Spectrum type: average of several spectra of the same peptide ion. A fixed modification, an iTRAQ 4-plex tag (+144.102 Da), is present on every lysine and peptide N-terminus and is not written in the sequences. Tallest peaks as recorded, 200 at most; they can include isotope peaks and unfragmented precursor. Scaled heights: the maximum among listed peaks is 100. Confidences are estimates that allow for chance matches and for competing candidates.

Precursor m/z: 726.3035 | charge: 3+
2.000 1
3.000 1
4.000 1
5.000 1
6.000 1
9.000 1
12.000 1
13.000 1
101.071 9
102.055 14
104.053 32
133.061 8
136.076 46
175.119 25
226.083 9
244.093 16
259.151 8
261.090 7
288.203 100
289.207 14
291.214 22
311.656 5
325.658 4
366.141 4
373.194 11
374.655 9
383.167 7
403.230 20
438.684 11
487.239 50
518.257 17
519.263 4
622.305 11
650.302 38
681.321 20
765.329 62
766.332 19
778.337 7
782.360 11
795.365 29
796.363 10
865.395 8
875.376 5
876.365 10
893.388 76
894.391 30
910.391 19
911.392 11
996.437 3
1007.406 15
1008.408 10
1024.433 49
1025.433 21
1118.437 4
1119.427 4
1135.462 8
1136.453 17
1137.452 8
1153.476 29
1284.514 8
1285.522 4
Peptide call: NNNYDQMENDNYDDIR (prob. 99%)
Elemental formula: C85[13C]3H129N26[15N]O36S; Calculated monoisotopic mass: 2175.8885 Da; Intensity explained: 90%
Identified fragments:
Imm-Q: 101.071
Imm-E: 102.055
Imm-M: 104.053
Imm-Y: 136.076
y1: 175.119
int. DQ: 244.093
b1: 259.151
int. ME: 261.090
y2: 288.203
y2 M+1: 289.207
b2: 373.194
y3: 403.230
b3: 487.239
y4: 518.257
y4 M+1: 519.263
a4: 622.305
b4: 650.302
y5: 681.321
b5: 765.329
b5 M+1: 766.332
y6-NH3: 778.337
y6: 795.365
y6 M+1: 796.363
a6: 865.395
b6-H2O: 875.376
b6-NH3: 876.365
b6: 893.388
b6 M+1: 894.391
y7: 910.391
y7 M+1: 911.392
a7: 996.437
b7-NH3: 1007.406
b7-NH3 M+1: 1008.408
b7: 1024.433
b7 M+1: 1025.433
b8-H2O: 1135.462
b8-NH3: 1136.453
b8-NH3 M+1: 1137.452
b8: 1153.476
y10: 1284.514
y10 M+1: 1285.522

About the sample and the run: Organism(s): Plasmodium falciparum. Fragmentation by HCD.